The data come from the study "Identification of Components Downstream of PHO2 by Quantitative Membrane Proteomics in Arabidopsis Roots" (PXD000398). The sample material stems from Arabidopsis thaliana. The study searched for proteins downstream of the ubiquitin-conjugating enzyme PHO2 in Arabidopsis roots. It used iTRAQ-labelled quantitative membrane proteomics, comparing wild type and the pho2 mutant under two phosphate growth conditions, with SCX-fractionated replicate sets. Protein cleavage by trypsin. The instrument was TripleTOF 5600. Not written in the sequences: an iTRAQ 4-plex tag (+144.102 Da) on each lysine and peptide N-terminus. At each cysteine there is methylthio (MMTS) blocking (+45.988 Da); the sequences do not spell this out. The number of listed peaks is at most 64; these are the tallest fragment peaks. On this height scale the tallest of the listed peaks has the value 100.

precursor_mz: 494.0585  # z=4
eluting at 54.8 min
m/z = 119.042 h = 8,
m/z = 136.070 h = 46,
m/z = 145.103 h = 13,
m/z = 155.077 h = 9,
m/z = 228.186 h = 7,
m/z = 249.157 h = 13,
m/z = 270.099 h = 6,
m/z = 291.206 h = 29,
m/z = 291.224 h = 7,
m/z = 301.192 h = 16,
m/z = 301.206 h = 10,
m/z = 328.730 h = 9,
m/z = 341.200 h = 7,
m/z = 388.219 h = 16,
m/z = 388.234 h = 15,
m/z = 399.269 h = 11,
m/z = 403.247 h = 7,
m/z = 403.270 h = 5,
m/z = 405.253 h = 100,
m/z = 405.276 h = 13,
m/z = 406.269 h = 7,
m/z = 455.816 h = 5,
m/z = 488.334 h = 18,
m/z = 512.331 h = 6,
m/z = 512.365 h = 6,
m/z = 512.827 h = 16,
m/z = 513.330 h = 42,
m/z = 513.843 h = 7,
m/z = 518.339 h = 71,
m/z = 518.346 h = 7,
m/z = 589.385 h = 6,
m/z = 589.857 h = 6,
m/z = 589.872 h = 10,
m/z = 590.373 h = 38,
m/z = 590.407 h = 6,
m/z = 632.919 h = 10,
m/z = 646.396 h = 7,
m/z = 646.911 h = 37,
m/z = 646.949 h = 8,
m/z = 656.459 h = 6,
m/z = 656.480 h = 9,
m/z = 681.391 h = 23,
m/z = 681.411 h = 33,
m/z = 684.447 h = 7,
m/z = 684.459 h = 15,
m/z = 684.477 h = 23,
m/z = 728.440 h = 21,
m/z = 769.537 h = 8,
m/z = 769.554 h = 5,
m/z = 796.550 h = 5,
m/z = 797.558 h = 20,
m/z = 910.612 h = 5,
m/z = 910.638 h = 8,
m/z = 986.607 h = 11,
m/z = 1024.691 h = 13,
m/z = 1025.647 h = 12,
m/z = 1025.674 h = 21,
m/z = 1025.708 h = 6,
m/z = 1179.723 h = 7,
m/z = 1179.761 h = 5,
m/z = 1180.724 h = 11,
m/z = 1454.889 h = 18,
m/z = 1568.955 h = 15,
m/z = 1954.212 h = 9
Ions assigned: 405.253 y2 +NK, 518.339 y3 +L, 681.411 y4 +Y, 341.200 y4++, 488.334 b2 +AK, 684.459 b4 +PV, 797.558 b5 +I, 399.269 b5++, 910.638 b6 +I, 455.816 b6++, 1025.647 b7 +D, 513.330 b7++, 1179.723 b9 +PG, 590.373 b9++, 646.911 b10++ +L, 728.440 b11++ +Y, 1568.955 b12 +L, 388.234 y2-NH3
Rank 1: AKPVIIDPGLYLNK
ID confidence: 99%
Also possible: -
Elemental formula: C85[13C]9H157N20[15N]3O22 | Calculated mass: 1972.2087 Da | Backbone bonds with an ion: 9 of 13 | Order not fixed by the main ion series: A1-K2, P3-V4, P8-G9, N13-K14